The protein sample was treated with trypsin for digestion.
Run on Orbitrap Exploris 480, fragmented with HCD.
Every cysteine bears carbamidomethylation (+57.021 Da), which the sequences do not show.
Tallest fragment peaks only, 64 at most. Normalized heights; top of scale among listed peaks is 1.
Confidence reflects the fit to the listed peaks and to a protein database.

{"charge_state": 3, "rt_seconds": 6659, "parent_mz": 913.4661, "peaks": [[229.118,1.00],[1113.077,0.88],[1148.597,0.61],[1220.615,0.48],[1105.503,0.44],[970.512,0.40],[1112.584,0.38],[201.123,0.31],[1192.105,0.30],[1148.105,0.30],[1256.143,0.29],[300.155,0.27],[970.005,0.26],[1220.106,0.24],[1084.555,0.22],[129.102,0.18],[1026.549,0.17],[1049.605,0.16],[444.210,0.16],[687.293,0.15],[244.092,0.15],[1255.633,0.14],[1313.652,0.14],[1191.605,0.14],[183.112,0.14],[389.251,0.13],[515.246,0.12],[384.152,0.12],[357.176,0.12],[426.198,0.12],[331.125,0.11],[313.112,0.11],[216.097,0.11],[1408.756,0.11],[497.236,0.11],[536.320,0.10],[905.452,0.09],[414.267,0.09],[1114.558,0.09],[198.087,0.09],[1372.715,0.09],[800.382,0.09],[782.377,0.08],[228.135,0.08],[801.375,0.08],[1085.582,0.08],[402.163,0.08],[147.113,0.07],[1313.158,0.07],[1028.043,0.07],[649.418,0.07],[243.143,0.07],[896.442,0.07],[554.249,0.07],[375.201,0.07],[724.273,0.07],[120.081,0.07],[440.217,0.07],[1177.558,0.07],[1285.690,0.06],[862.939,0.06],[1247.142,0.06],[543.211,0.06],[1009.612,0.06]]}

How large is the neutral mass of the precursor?
(m/z − 1.00728) × 3 = 2737.376 Da.

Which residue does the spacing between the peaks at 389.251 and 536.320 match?
Gap: 147.069 | Match: phenylalanine (F) | Residue mass: 147.068

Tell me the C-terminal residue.
K, that is, lysine.

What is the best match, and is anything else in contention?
{"LDAGSAGDIITCRPFDASLELFNKK": "99%"}

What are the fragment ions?
120.081	Imm-F
129.102	y1-H2O
147.113	y1
198.087	int AGS-H2O
201.123	a2
216.097	int AGS
229.118	b2
243.143	int NK
244.092	int DAG
300.155	b3
331.125	int DAGS
357.176	b4
375.201	int LFN
389.251	y3
426.198	b5-H2O
444.210	b5
497.236	b6-H2O
515.246	b6
536.320	y4
554.249	b7-H2O
687.293	b8
782.377	b9-H2O
800.382	b9
862.939	y14²⁺
970.005	y16²⁺
970.512	y16²⁺ 13C
1026.549	y17²⁺
1049.605	y9
1112.584	y19²⁺
1113.077	y19²⁺ 13C
1148.105	y20²⁺
1148.597	y20²⁺ 13C
1191.605	y21²⁺
1192.105	y21²⁺ 13C
1220.106	y22²⁺
1220.615	y22²⁺ 13C
1247.142	y23-NH3²⁺
1255.633	y23²⁺
1256.143	y23²⁺ 13C
1313.158	y24²⁺
1313.652	y24²⁺ 13C
1408.756	y12

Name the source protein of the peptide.
Probable sugar-binding periplasmic protein (RL3359, Q1MDY1, Rhizobium johnstonii), residues 77 to 101 (shared; other genes: 14).

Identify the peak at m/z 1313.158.
m/z 1313.158 is due to y24²⁺, that is, the last 24 residues (DAGSAGDIITCRPFDASLELFNKK), charge 2+.

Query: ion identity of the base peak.
The peak at m/z 229.118 is b2: the first 2 residues (LD), charge 1+.

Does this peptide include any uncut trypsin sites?
Count: 1. Location: after K24.